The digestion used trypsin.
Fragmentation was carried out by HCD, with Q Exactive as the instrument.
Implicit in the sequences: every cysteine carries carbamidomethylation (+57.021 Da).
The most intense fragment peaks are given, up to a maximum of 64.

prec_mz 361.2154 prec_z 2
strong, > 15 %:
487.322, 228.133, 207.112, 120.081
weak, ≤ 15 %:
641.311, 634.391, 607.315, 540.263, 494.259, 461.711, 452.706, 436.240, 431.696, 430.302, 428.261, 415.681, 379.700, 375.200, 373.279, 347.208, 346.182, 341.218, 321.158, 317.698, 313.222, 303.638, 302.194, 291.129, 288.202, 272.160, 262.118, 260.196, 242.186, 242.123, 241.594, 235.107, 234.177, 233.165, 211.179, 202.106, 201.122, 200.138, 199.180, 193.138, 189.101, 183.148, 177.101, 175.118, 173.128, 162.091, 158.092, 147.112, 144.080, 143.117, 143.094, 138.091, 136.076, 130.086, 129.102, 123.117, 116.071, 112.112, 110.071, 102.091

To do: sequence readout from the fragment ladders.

Precursor m/z 361.2154 at 2+ works out to 720.416 Da neutral mass.

We read the y series from the C-terminus, starting from water plus a proton (19.018):
y1 147.112: +128.094 = K
y2 260.196: +113.084 = L/I
y3 373.279: +113.083 = L/I
y4 430.302: +57.023 = G
y5 487.322: +57.020 = G
y6 634.391: +147.069 = F
What is left from the last y ion to MH+: 87.03 = S

The peptide in the match is SFGGLIK, at 720.417 Da by calculation. The ladders do not distinguish L from I.

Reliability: almost certain
Annotation:
a(2): 207.112
y(5): 487.322
imm(F): 120.081
int(GGL): 228.133
y(1): 147.112
y(2): 260.196
y(1)-H2O: 129.102
y(1)-NH3: 130.086
y(6): 634.391
b(2): 235.107
int(GGLI): 341.218
y(4): 430.302
int(FGG): 262.118
y(6)^2+: 317.698
int(FGGL): 375.200
y(2)-H2O: 242.186
y(3): 373.279